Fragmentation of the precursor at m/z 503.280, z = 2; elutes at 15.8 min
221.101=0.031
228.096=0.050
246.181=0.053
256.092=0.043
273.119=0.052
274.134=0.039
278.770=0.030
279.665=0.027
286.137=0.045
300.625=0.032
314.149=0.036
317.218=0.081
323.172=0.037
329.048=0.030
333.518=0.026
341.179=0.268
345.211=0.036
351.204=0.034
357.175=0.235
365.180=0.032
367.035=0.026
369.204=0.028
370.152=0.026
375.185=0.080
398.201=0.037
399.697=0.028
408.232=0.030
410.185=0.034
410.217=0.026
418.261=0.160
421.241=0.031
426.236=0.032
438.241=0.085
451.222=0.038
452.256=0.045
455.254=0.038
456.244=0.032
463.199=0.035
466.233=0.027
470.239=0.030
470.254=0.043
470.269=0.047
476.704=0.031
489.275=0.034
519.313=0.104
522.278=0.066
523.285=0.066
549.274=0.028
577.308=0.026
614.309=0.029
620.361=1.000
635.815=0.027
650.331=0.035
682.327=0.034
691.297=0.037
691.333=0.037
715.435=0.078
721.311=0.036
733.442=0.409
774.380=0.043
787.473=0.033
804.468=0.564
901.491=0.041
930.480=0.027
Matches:
1. SNALTTTAVK, 99%
Modified residues: none
Formula: C42H76N12O16
Calculated mass: 1004.5502 Da
Share of listed intensity explained: 42%
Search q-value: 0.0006
Observed mass: 1004.545 Da
Order taken from the database: S1-A3, V9-K10
Peak assignments:
620.361 → y6+
733.442 → y7+
418.261 → y4+
519.313 → y5+
317.218 → y3+
375.185 → TTTA internal
715.435 → y7-H2O+
246.181 → y2+
273.119 → b3+
256.092 → b3-NH3+
901.491 → y9-NH3+

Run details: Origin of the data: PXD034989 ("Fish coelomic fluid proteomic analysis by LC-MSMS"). Protease used: trypsin. Analysis was carried out on timsTOF Pro.